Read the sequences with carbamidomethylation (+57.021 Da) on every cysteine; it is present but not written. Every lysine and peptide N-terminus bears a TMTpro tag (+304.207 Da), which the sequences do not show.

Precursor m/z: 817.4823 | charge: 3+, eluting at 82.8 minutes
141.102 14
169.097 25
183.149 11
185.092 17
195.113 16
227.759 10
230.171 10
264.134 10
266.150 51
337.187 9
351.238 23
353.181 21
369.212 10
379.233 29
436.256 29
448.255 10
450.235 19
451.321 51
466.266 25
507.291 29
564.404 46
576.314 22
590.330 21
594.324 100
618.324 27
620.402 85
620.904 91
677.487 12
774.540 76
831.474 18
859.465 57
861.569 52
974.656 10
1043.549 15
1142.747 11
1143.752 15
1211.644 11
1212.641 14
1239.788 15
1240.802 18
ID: MASPPAPSPAPPAISPIIK - 99%
Monoisotopic mass: 2449.4264 Da; Mass error: -0.5 ppm; Bond coverage: 13 of 18; Protein's organism: Homo sapiens; Observed mass: 2449.425 Da; Residues whose order the peaks leave open: P4-A6, P7-S8, P9-A10, P12-A13
Interpreted peaks: {"b3": 594.32, "y9^2 13C": 620.90, "y9^2": 620.40, "y4": 774.54, "b6": 859.47, "y5": 861.57, "y1": 451.32, "PPA internal": 266.15, "y2": 564.40, "b2": 507.29, "b1": 436.26, "PPAI internal": 379.23, "PA internal": 169.10, "PPAIS internal": 466.27, "b3-H2O": 576.31, "ASPP internal": 353.18, "PPAPS internal": 450.24, "y9 13C": 1240.80, "a6": 831.47, "SP internal": 185.09, "PP internal": 195.11, "b8": 1043.55, "y9": 1239.79, "y8 13C": 1143.75, "PA-CO internal": 141.10, "b10 13C": 1212.64, "y3": 677.49, "y8": 1142.75, "b10": 1211.64, "PAIS internal": 369.21, "y6": 974.66, "APPA internal": 337.19}

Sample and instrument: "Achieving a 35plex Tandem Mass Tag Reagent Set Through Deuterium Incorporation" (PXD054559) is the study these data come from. The sample material stems from Homo sapiens. Sample details: material: cells. Digestion: trypsin. Fragmentation was carried out by HCD.